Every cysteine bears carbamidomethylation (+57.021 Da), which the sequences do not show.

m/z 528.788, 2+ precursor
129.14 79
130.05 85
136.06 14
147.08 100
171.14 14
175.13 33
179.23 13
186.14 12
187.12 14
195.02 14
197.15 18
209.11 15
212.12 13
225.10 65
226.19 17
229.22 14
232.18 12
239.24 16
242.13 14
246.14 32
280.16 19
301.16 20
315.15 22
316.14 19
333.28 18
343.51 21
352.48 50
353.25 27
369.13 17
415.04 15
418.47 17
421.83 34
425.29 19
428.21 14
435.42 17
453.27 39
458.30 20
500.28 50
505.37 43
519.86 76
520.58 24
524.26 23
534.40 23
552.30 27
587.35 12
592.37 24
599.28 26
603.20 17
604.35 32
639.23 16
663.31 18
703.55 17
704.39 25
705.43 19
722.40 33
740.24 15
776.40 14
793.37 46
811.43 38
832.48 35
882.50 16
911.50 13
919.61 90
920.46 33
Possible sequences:
- HSEVVSTAVK (confident)
Theoretical neutral mass: 1055.5611 Da | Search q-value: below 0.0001 | Precursor neutral mass: 1055.561 Da | Order taken from the database: T7-A8
Matched peaks: 129.14: y1-H2O; 147.08: y1; 197.15: a2; 225.10: b2; 246.14: y2; 352.48: y7(2+); 425.29: a4; 453.27: b4; 505.37: y5; 519.86: parent-H2O(2+); 524.26: a5; 552.30: b5; 587.35: y6-NH3; 604.35: y6; 639.23: b6; 703.55: y7; 722.40: b7-H2O; 793.37: b8-H2O; 811.43: b8; 832.48: y8; 882.50: a9; 919.61: y9; 920.46: y9 iso1

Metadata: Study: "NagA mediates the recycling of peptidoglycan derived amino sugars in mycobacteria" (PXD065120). The specimen is from Mycolicibacterium smegmatis. Experimental condition: material: whole cells; medium: Middlebrook 7H9; time: mid-exponential phase (OD600 0.8); genotype: wild type. Protein cleavage by trypsin. Spectrometer: Orbitrap Fusion. MS2 resolution: low (0.5 m/z tolerance).